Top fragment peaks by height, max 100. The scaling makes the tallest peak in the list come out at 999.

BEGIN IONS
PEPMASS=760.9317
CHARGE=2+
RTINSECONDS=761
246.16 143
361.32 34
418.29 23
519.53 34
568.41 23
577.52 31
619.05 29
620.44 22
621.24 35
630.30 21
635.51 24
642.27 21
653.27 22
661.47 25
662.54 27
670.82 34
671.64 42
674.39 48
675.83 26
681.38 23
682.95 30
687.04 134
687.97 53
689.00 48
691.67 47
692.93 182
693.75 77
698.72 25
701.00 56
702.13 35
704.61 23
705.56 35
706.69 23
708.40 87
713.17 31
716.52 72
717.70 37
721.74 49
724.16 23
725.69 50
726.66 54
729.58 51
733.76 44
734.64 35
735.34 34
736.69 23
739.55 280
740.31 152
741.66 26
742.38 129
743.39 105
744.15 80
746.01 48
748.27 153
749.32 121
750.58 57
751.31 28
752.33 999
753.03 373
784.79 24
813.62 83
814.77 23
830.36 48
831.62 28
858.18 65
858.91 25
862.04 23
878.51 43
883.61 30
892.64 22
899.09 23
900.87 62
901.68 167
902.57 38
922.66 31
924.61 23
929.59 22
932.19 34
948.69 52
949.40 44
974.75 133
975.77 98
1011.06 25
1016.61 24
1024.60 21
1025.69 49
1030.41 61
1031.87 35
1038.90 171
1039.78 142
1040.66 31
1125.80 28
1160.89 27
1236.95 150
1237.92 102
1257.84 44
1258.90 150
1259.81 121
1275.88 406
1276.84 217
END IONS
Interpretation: QRPNVIPIIEDAR (95%)
Theoretical neutral mass: 1519.8471 Da
Precursor error: +1.2 ppm
Share of listed intensity explained: 40%
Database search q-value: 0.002
Protein: rRNA 2'-O-methyltransferase fibrillarin (CHLRE_02g077300v5, A8IA86)
Taxon: Chlamydomonas reinhardtii
Residues the ladder does not order: Q1-R2, P3-N4, V5-I6, A12-R13
Labelled peaks:
  752.33 precursor-H2O++
  1275.88 b11
  1276.84 b11 isotope
  901.68 b8-NH3
  1236.95 y11
  1258.90 b11-NH3
  246.16 y2
  1259.81 b11-NH3 isotope
  1237.92 y11 isotope
  708.40 b6
  813.62 y7
  716.52 y6
  1025.69 y9
  1257.84 b11-H2O
  902.57 b8-NH3 isotope
  717.70 y6 isotope
  1031.87 b9
  361.32 y3
  577.52 b5-H2O
  1160.89 b10
  814.77 y7 isotope

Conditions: This one is from Chlamydomonas reinhardtii. The study asks how light perception leads to photoprotective qE responses in Chlamydomonas reinhardtii and shows that CONSTANS and NF-Y transcription factors form a complex regulated by the SPA1/COP1 E3 ubiquitin ligase. This single run is a gel band from an anti-FLAG co-immunoprecipitation of NF-YB–Venus–3xFLAG from a complemented nfyb-1 strain after high-light treatment, used to identify interacting partners such as NF-YC. Cells after 1 h high light disrupted by airbrush, Triton X-100 solubilised; FLAG (M2) immunoprecipitation, 3xFLAG peptide elution, SDS-PAGE, in-gel trypsin digestion; LC-MS/MS on Orbitrap Elite; Mascot search against Chlamydomonas genome v5.5. Proteolysis: trypsin. MS/MS fragmentation: CID. Fragment m/z values are accurate only to about 0.5.